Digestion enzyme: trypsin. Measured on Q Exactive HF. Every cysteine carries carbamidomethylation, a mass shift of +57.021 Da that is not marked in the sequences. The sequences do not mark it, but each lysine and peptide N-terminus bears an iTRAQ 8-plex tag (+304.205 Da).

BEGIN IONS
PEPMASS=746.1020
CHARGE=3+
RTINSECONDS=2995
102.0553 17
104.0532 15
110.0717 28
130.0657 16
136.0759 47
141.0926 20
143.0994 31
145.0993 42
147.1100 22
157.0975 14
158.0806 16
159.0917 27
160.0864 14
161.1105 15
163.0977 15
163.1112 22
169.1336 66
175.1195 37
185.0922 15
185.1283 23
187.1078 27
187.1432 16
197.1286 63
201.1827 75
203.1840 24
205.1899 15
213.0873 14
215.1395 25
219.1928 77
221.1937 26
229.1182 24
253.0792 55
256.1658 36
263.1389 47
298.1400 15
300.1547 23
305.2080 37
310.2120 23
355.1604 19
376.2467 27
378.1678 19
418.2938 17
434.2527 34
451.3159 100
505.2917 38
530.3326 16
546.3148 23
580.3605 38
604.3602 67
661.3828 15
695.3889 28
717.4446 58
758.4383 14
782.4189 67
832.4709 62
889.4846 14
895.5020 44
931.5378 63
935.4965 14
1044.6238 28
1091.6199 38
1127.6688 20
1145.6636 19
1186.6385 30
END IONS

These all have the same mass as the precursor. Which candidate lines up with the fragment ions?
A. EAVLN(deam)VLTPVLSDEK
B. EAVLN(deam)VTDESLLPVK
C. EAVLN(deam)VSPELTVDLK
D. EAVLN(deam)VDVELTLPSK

Candidate A, EAVLN(deam)VLTPVLSDEK. Number of matched b and y ions: 15 for A, 7 for B, 7 for C and 7 for D.

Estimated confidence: high, 99%
Peak annotations: {"y1": 451.3159, "y2": 580.3605, "y3": 695.3889, "y4": 782.4189, "y5": 895.5020, "y7": 1091.6199, "y7(2+)": 546.3148, "b1": 434.2527, "b2": 505.2917, "b3": 604.3602, "b4": 717.4446, "b5": 832.4709, "b6": 931.5378, "b7": 1044.6238, "b8": 1145.6636, "b8-H2O": 1127.6688, "internal PVL": 310.2120, "imm E": 102.0553}